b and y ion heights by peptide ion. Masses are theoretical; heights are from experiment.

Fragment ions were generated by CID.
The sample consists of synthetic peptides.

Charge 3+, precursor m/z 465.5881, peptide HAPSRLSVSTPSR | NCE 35
209.103:14.0 b(2)+
547.283:1.0 y(5)+
593.831:100.0 y(11)++
629.349:12.0 y(12)++

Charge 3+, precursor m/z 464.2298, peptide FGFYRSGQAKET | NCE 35
205.097:12.0 b(2)+
336.169:1.0 b(5)++
352.166:3.0 b(3)+
438.730:6.0 y(8)++
448.240:3.0 y(4)+
520.262:43.0 y(9)++
576.299:1.0 y(5)+
593.796:100.0 y(10)++
622.307:95.0 y(11)++
636.312:4.0 b(11)++

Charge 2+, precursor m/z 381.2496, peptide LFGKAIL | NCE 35
132.102:4.0 y(1)+
261.160:37.0 b(2)+
316.223:3.0 y(3)+
324.708:2.0 y(6)++
444.318:1.0 y(4)+
501.340:100.0 y(5)+
517.313:1.0 b(5)+
630.397:15.0 b(6)+
648.408:15.0 y(6)+